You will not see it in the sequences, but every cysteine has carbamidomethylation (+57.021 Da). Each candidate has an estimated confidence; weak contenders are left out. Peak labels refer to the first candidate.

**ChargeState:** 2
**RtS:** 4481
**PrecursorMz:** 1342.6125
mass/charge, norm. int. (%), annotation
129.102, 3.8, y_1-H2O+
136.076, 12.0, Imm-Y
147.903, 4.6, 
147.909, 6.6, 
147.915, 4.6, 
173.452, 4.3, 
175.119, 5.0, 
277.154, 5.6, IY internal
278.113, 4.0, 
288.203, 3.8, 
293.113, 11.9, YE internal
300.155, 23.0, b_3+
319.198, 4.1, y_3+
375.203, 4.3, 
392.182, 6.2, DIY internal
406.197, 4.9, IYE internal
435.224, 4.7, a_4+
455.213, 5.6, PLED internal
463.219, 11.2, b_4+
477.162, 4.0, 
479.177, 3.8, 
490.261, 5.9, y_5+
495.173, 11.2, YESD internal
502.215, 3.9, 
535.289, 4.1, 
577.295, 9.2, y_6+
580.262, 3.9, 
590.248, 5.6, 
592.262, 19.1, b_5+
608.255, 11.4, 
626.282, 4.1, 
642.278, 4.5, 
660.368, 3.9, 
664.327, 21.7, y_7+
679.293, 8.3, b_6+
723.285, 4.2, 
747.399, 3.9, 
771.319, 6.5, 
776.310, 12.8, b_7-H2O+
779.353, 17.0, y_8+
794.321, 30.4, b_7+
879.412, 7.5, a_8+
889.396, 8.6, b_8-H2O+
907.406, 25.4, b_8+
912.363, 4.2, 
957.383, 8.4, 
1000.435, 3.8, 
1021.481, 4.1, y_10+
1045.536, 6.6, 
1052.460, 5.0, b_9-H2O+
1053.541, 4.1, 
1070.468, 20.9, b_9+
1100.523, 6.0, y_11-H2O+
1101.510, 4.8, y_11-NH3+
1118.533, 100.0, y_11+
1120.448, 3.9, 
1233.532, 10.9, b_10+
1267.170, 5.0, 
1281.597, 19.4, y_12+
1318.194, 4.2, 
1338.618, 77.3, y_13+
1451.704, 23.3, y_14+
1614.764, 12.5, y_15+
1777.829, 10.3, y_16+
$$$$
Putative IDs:
1. ADIYESDIYYIGYPLEDSSGNTAK | 99%
Formula: C120H174N26O44 | Calculated monoisotopic mass: 2683.2177 Da | Precursor mass error: -2.7 ppm | Matched intensity: 80% | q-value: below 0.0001 | Taxon: Sulfurospirillum multivorans

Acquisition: The study's record names Sulfurospirillum multivorans and Sulfurospirillum cavolei NBRC 109482. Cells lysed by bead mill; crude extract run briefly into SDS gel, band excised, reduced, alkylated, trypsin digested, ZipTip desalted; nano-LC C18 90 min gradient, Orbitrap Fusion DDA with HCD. The sample: material: cells; extract: crude extract, short SDS gel cleanup. The proteins had been digested by trypsin. Note that the data were acquired on Orbitrap Fusion with HCD fragmentation.